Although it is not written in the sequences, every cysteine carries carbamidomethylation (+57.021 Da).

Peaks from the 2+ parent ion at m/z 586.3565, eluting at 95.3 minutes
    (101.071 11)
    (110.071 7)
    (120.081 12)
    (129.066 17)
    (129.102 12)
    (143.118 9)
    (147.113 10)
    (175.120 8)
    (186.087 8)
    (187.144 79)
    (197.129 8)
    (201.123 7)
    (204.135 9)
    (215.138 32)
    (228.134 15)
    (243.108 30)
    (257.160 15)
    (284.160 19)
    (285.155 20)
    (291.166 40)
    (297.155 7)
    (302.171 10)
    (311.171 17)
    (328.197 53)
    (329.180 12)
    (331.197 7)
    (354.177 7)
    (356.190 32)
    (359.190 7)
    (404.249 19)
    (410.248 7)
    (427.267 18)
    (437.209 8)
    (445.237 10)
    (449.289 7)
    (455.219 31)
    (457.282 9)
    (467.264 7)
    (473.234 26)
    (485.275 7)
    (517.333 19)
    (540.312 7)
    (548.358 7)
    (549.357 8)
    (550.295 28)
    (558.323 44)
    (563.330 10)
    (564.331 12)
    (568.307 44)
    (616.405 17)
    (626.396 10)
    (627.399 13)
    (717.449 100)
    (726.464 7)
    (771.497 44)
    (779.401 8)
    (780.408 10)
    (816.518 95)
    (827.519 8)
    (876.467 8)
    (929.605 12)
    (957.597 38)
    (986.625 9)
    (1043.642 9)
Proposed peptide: AGGGLVTVLISGK 50% or AGGGLVTVIISGK 50%
Mass alone cannot separate the I and L versions.
Neutral mass: 1170.698 Da
Assigned peaks (top candidate):
147.113: y1
204.135: y2
291.166: y3
404.249: y4
517.333: y5
616.405: y6
717.449: y7
816.518: y8
929.605: y9
986.625: y10
1043.642: y11
129.066: b2
186.087: b3
243.108: b4
356.190: b5
129.102: y1-H2O
101.071: a2
328.197: a5
228.134: GGL internal
285.155: GGGL internal
Probably co-isolated: VLHVVPDDVSEGALFR/3 at m/z 584.98, with y1 175.120, b4 449.289, b5 548.358, y5 563.330, y7 779.401

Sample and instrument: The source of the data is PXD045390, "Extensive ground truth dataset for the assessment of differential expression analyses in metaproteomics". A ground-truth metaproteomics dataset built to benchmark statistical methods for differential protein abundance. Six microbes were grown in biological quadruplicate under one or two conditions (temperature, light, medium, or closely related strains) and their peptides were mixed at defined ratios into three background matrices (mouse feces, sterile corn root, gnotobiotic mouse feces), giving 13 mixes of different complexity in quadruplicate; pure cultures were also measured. Protein digestion was performed with trypsin. Tandem mass spectra were obtained on Orbitrap Exploris 480 by means of HCD fragmentation.